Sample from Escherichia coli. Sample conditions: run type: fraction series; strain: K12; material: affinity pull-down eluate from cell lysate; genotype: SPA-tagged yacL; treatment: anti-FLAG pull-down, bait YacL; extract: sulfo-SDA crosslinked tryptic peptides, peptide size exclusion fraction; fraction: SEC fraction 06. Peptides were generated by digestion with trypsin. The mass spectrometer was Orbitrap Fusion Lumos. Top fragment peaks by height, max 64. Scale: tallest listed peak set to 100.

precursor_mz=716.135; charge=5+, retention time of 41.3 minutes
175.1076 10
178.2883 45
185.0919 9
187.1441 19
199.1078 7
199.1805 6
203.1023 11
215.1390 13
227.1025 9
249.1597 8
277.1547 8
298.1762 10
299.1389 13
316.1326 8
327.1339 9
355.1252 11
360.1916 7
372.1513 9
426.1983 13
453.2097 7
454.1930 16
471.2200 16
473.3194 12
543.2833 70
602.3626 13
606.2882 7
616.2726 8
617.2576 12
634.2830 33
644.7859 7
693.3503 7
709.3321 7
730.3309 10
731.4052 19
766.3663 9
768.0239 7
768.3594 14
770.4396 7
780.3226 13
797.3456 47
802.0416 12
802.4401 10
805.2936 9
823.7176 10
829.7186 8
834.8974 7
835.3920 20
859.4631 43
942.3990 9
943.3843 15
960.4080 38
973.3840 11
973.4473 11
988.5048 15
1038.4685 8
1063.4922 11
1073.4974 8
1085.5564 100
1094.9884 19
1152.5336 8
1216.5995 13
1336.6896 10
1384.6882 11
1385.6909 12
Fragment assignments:
1085.5564 → y10
543.2833 → y10^2+
797.3456 → b6
859.4631 → y8
960.4080 → b7
634.2830 → b5
835.3920 → y22^3+
187.1441 → int(IT-28)
1094.9884 → y19^2+
731.4052 → y6
454.1930 → b4-17
471.2200 → b4
943.3843 → b7-17
988.5048 → y9
768.3594 → y20^3+ M+1
1216.5995 → y11
780.3226 → b6-17
215.1390 → int(IT)
299.1389 → int(YY-28)
602.3626 → y5
1385.6909 → y13 M+1
617.2576 → b5-17
473.3194 → y4
973.4473 → y17^2+
203.1023 → int(TT)
1384.6882 → y13
355.1252 → b3-17
730.3309 → y19^3+
802.4401 → y7
175.1076 → int(TT-28)
185.0919 → int(TT-18)
227.1025 → int(PE)
372.1513 → b3
327.1339 → int(YY)
942.3990 → b7-18
766.3663 → y14^2+
277.1547 → int(YI)
1073.4974 → b8
316.1326 → int(M(ox)PA)
616.2726 → b5-18
249.1597 → int(YI-28)
453.2097 → b4-18
834.8974 → y15^2+
199.1078 → int(PE-28)
606.2882 → a5
768.0239 → y20^3+
Peptide: QENVYYYITTLNENYHM(ox)PAMPEGAEEGIRK (very strong, 99%)
Modifications: oxidation on M17
Formula: C157H234N40O52S2
Calculated monoisotopic mass: 3575.6337 Da
Bonds covered: 20 of 29
Source protein: Pyruvate dehydrogenase E1 component (aceE, P0AFG9)
Protein positions: 683-712
Protein's organism: Escherichia coli